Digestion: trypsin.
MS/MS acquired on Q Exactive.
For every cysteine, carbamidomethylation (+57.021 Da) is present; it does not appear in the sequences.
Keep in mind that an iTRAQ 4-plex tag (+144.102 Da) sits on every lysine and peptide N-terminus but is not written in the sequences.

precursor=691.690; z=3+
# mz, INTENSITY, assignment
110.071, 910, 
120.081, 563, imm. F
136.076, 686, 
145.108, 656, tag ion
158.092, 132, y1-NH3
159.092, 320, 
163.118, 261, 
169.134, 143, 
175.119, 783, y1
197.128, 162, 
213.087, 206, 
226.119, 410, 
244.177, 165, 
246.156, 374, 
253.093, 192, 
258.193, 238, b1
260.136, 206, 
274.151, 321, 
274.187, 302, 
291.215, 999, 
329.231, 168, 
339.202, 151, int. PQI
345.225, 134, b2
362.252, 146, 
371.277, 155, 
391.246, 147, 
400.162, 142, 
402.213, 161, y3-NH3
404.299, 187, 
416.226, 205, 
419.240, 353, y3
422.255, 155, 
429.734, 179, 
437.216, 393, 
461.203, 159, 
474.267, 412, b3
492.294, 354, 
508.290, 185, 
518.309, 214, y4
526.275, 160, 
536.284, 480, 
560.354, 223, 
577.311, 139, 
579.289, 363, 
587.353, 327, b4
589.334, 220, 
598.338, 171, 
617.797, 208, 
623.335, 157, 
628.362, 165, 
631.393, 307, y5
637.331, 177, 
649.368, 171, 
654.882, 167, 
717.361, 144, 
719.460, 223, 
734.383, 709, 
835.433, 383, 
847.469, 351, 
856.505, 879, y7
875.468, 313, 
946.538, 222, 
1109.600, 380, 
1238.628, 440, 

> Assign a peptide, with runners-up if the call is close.
#1 ISELSGCNPDPQIVPFR - 99%

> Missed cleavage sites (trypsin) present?
No missed sites.

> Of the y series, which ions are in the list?
y1, y3, y4, y5 and y7.

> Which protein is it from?
L-2-hydroxyglutarate dehydrogenase, mitochondrial (L2hgdh, Q91YP0), residues 267 to 283.